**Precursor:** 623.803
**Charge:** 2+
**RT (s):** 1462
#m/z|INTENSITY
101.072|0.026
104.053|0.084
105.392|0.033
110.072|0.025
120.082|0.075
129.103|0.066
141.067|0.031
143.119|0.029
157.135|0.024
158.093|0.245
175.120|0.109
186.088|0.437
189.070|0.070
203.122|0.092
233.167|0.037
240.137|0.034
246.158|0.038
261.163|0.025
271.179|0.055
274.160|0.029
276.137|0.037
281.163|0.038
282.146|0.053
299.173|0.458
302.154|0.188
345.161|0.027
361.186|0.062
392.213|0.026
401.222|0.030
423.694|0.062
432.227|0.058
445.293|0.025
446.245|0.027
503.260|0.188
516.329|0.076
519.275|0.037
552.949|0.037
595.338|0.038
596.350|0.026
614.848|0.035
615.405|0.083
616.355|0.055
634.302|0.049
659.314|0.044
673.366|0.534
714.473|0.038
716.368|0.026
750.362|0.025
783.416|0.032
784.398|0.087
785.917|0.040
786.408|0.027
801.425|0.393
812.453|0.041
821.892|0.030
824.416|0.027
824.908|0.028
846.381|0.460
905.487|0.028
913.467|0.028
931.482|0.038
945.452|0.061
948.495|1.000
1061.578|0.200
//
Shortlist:
1. MGIVPDDVNMR - 0.99
PTMs: none | Molecular formula: C51H87N15O17S2 | Theoretical neutral mass: 1245.5846 Da | Share of listed intensity explained: 22% | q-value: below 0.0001 | Protein: ABC-1 domain protein (DEACI_0845, A0A8S0VVX7) | Residues: 340-350 | Protein's organism: Acididesulfobacillus acetoxydans | Observed mass: 1245.591 Da | Residues whose order the peaks leave open: M1-G2, P5-D6, V8-M10
Interpreted peaks: 104.053 (immonium M), 158.093 (y1-NH3), 175.120 (y1), 189.070 (b2), 274.160 (a3), 302.154 (b3), 345.161 (internal VNM), 401.222 (b4), 423.694 (y7++), 519.275 (y4), 634.302 (y5), 846.381 (y7), 945.452 (y8)
Likely also present: NAIFQGIAAGER (2+, m/z 623.83): 186.088 (b2), 299.173 (b3), 361.186 (y3), 503.260 (y5), 673.366 (y7), 801.425 (y8), 948.495 (y9), 1061.578 (y10)

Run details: The biological source of the sample is Acididesulfobacillus acetoxydans. Sample conditions: strain: DSM 29876; material: cells; medium: anoxic basal medium with glycerol and yeast extract; time: mid-exponential phase; treatment: nitrate as electron acceptor (20 mM nitrate). Protein cleavage by trypsin. Precursors were fragmented using HCD; instrument: Orbitrap Exploris 480.